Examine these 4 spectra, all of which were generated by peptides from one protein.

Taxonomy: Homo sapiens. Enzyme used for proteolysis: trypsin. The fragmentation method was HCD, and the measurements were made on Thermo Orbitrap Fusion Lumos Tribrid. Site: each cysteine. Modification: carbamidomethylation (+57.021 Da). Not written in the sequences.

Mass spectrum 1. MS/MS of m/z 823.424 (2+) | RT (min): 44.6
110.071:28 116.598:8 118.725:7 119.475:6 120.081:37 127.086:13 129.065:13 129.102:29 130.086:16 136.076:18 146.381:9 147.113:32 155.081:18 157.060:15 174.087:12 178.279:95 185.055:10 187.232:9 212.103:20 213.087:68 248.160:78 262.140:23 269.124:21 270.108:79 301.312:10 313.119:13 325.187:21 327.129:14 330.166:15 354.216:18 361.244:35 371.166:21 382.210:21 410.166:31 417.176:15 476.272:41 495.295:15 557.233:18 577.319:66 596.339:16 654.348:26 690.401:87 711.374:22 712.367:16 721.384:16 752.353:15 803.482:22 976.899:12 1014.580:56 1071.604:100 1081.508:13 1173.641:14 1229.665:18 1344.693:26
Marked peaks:
147.113 y1
248.160 y2
361.244 y3
476.272 y4
577.319 y5
690.401 y6
803.482 y7
1014.580 y9
1071.604 y10
1229.665 y12
1344.693 y13
721.384 y14 2+
417.176 b4
129.102 y1-H2O
130.086 y1-NH3
712.367 y14-H2O 2+
557.233 b6-H2O
127.086 internal-GP-CO
155.081 internal-GP
212.103 internal-PN
213.087 internal-PD
269.124 internal-GPN
270.108 internal-GPD
325.187 internal-PNI
327.129 internal-GPDG
330.166 internal-LTD
382.210 internal-GPNI
654.348 internal-PNILTD
120.081 immonium F
Best match: FGPDGTGPNILTDITK [0.99]

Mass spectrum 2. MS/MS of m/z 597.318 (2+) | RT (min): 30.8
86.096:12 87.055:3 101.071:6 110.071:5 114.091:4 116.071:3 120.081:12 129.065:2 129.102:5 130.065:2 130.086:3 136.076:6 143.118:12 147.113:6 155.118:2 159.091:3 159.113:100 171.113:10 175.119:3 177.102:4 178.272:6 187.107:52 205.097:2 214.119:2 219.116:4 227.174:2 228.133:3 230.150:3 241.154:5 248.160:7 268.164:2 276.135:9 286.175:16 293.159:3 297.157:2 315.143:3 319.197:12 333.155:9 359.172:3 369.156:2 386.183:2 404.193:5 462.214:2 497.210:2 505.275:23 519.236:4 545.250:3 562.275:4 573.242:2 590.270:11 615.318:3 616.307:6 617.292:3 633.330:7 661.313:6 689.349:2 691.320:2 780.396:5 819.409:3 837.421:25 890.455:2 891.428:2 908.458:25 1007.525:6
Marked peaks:
147.113 y1
248.160 y2
319.197 y3
505.275 y4
633.330 y5
780.396 y6
837.421 y7
908.458 y8
1007.525 y9
187.107 b2
286.175 b3
689.349 b7
129.102 y1-H2O
130.086 y1-NH3
230.150 y2-H2O
615.318 y5-H2O
616.307 y5-NH3
819.409 y7-H2O
890.455 y8-H2O
891.428 y8-NH3
268.164 b3-H2O
159.113 a2
129.065 internal-AG
143.118 internal-VA-CO
171.113 internal-VA
177.102 internal-GF-CO
205.097 internal-GF
228.133 internal-VAG
276.135 internal-FQ
315.143 internal-QW
333.155 internal-GFQ
359.172 internal-WAT
386.183 internal-QWA
404.193 internal-AGFQ
462.214 internal-FQW
519.236 internal-GFQW
101.071 immonium Q
120.081 immonium F
159.091 immonium W
Best match: SVVAGFQWATK [0.99]

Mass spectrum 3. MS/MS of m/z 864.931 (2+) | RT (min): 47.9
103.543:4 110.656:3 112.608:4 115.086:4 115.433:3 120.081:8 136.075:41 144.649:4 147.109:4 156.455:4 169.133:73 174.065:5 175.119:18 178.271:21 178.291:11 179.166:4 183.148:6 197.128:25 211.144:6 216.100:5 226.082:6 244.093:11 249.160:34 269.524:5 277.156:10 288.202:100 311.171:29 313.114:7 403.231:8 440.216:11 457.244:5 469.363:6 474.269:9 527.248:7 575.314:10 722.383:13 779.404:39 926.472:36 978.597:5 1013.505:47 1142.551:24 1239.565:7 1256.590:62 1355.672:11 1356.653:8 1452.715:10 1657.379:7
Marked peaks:
175.119 y1
288.202 y2
403.231 y3
474.269 y4
575.314 y5
722.383 y6
779.404 y7
926.472 y8
1013.505 y9
1142.551 y10
1256.590 y11
1355.672 y12
1452.715 y13
277.156 b2
457.244 y4-NH3
1239.565 y11-NH3
249.160 a2
169.133 internal-PV-CO
183.148 internal-LP-CO
197.128 internal-PV
211.144 internal-LP
216.100 internal-NE-CO
226.082 internal-NE-H2O
244.093 internal-NE
311.171 internal-PVN
440.216 internal-PVNE
527.248 internal-PVNES
120.081 immonium F
136.075 immonium Y
Best match: YLPVNESFGFTADLR [0.99]

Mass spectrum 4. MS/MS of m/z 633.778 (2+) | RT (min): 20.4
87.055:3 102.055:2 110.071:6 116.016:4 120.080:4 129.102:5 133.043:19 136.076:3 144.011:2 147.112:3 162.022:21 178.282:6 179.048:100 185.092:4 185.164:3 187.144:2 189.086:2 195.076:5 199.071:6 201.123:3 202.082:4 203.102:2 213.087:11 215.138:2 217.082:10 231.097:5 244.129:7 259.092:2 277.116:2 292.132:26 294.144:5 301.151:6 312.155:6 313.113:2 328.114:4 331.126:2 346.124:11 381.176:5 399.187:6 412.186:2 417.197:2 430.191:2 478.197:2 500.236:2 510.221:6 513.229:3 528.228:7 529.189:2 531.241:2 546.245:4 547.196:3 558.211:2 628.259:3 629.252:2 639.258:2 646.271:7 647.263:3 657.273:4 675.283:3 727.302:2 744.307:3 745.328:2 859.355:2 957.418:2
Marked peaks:
179.048 y1
292.132 y2
231.097 b2
417.197 b4
546.245 b5
675.283 b6
213.087 b2-H2O
312.155 b3-H2O
399.187 b4-H2O
528.228 b5-H2O
657.273 b6-H2O
744.307 b7-H2O
957.418 b9-H2O
102.055 a1
203.102 a2
189.086 internal-SE-CO
199.071 internal-SE-H2O
201.123 internal-TV
202.082 internal-SN
217.082 internal-SE
259.092 internal-EE
301.151 internal-SNV
313.113 internal-ESN-H2O
328.114 internal-SEE-H2O
331.126 internal-ESN
346.124 internal-SEE
430.191 internal-ESNV
87.055 immonium N
133.043 immonium C(cam)
Best match: ETVSEESNVLC [0.99]

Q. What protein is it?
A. Elongation factor 2 (EEF2, P13639).

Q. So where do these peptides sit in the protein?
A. ETVSEESNVLC (581-591), FGPDGTGPNILTDITK (652-667), SVVAGFQWATK (678-688), YLPVNESFGFTADLR (787-801).

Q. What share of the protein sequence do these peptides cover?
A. 53 out of 858 residues (6%).